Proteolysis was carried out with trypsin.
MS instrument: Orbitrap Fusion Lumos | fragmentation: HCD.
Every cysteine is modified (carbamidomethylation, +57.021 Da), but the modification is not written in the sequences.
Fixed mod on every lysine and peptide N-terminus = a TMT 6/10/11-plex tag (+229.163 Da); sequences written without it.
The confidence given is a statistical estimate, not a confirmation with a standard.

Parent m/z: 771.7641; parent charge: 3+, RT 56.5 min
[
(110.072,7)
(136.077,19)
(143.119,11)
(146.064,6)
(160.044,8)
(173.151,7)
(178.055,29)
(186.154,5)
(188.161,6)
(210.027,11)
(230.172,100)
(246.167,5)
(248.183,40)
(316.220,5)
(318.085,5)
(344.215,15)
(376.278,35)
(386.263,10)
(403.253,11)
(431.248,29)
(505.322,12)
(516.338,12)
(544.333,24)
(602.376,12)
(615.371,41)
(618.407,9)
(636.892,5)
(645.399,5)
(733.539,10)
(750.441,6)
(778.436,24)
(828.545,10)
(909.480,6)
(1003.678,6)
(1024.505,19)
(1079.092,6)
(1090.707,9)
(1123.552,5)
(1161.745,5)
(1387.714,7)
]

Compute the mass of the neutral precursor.
2312.270 Da = 3 × (m/z − 1.00728).

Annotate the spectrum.
m/z 376.278: y1 +K
m/z 733.539: y2 +K
m/z 1003.678: y5 +GNV
m/z 1090.707: y6 +S
m/z 1161.745: y7 +A
m/z 645.399: y8++ +Q
m/z 344.215: b1 +N
m/z 431.248: b2 +S
m/z 544.333: b3 +I
m/z 615.371: b4 +A
m/z 778.436: b5 +Y
m/z 909.480: b6 +M
m/z 1024.505: b7 +D
m/z 636.892: y8-NH3++
m/z 316.220: a1
m/z 403.253: a2
m/z 516.338: a3
m/z 750.441: a5
m/z 136.077: imm Y
m/z 230.172: intact tag

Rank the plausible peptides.
#1 NSIAYMDQASGNVKK	very strong

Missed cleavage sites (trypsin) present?
Yes; the enzyme missed 1, after K14.

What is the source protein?
Collagen alpha-1(III) chain (COL3A1, P02461, Homo sapiens), residues 1374 to 1388.

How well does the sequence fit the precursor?
Theory gives m/z 771.7662; the error is then -2.7 ppm.

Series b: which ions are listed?
b1, b2, b3, b4, b5, b6 and b7.